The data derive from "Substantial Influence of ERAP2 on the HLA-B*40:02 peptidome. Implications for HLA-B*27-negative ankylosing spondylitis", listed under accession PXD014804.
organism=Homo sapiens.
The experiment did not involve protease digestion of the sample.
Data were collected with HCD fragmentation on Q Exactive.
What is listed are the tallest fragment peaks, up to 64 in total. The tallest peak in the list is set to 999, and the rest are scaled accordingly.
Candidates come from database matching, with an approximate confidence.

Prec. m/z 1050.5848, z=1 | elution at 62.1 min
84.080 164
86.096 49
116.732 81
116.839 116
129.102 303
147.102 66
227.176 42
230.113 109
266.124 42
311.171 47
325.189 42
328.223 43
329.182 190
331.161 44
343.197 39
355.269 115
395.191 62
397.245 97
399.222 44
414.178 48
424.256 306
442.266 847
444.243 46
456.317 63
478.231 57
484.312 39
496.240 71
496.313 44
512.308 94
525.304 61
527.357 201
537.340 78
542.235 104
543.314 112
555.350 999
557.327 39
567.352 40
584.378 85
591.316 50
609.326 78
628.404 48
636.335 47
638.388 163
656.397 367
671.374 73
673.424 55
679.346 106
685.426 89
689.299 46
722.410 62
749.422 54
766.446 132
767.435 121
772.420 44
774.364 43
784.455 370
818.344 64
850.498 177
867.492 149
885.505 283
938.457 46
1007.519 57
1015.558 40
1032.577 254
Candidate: AEKLITQTF
Match confidence: secure
Modified residues: none
Theoretical neutral mass: 1049.5757 Da
Mass error: +1.7 ppm
Intensity explained: 73%
From protein: Nuclear migration protein nudC (NUDC, Q9Y266)
Location: 51-59
Species: Homo sapiens
Matched peaks:
555.350  b5
442.266  b4
784.455  b7
656.397  b6
424.256  b4-18
885.505  b8
1032.577  precursor-18
527.357  a5
329.182  b3
850.498  y7
84.080  imm. K-17
638.388  b6-18
867.492  b8-18
766.446  b7-18
767.435  b7-17
355.269  int KLI
230.113  int TQ
609.326  y5
537.340  b5-18
496.240  y4
456.317  int KLIT
722.410  y6
395.191  y3
478.231  y4-18
591.316  y5-18
86.096  imm. L/I
628.404  a6
444.243  int ITQT
331.161  int TQT
328.223  int LIT
227.176  int LI
325.189  int ITQ-18
484.312  int EKLI
343.197  int ITQ